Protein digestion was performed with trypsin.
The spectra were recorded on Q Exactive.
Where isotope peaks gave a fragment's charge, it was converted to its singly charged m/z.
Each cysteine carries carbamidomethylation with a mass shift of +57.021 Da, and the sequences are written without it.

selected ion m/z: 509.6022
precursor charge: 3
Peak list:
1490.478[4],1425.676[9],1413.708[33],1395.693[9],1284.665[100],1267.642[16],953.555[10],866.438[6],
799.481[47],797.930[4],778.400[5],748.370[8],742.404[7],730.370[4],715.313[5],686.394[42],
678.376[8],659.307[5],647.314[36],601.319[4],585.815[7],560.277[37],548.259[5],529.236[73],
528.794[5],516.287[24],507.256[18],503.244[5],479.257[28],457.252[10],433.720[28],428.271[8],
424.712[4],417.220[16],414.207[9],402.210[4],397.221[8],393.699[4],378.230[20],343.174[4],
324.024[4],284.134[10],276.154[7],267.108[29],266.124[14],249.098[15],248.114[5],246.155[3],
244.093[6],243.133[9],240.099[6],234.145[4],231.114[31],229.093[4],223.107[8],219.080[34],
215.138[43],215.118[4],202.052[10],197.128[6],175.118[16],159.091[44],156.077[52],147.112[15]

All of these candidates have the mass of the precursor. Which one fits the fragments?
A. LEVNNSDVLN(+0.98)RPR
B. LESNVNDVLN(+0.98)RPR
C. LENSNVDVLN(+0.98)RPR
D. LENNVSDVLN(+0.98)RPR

Choice D, LENNVSDVLN(+0.98)RPR. Series b and y, matched ions: 7 for A, 6 for B, 7 for C and 9 for D.

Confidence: 95%
Fragment ions: 175.118 is y1, 215.138 is a2, 243.133 is b2, 378.230 is y6 2+, 428.271 is y3, 479.257 is y8 2+, 528.794 is y9 2+, 585.815 is y10 2+, 1267.642 is y11-NH3, 1284.665 is y11, 1395.693 is y12-H2O, 1413.708 is y12